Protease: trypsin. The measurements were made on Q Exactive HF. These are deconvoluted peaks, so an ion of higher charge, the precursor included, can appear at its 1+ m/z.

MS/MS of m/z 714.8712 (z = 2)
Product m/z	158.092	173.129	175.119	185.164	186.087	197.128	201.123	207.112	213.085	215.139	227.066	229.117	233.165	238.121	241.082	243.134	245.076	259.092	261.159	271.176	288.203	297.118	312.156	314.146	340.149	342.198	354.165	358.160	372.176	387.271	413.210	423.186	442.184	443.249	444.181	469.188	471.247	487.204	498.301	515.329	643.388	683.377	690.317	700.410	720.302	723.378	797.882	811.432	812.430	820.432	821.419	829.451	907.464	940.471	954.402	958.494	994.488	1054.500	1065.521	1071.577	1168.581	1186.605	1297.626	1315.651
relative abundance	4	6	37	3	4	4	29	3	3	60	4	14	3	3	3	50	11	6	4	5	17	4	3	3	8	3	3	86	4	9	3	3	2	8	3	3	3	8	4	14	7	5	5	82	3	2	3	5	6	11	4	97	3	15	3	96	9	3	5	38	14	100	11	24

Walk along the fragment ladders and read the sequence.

Precursor m/z 714.8712, charge 2+, neutral mass 1427.728 Da.

For the y series, read from the C-terminus and start from water plus a proton (19.018):
y1 175.119: +156.101 = R
y2 288.203: +113.084 = L/I
y3 387.271: +99.068 = V
y4 515.329: +128.058 = Q
y5 643.388: +128.059 = Q
y6 700.410: +57.022 = G
y7 829.451: +129.041 = E
y8 958.494: +129.043 = E
y9 1071.577: +113.083 = L/I
y10 1186.605: +115.028 = D
y11 1315.651: +129.046 = E
What remains between the final y ion and the whole peptide (MH+)? 113.08 = L/I

b series | from N-terminus | start H+ (1.007):
b2 243.134: +242.127 = maybe E + L/I, or K + N; order not shown
b3 358.160: +115.026 = D
b4 471.247: +113.087 = L/I

We match the spectrum to IEDLEEGQQVIR, calculated mass 1427.726 Da. Telling L from I takes more than these masses.

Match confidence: confident, 99%
Fragment assignments:
158.09,y1-NH3
175.12,y1
186.09,int. GQ
201.12,int. DL-CO
215.14,a2
227.07,int. ED-H2O
229.12,int. DL
241.08,int. EE-H2O
243.13,b2
245.08,int. ED
259.09,int. EE
271.18,y2-NH3
288.20,y2
314.15,int. GQQ
340.15,b3-H2O
342.20,y6-NH3 2+
354.17,int. LEE-H2O
358.16,b3
372.18,int. LEE
387.27,y3
443.25,a4
471.25,b4
487.20,int. EDLE
498.30,y4-NH3
515.33,y4
643.39,y5
683.38,y6-NH3
700.41,y6
812.43,y7-NH3
829.45,y7
958.49,y8
1071.58,y9
1186.61,y10
1297.63,y11-H2O
1315.65,y11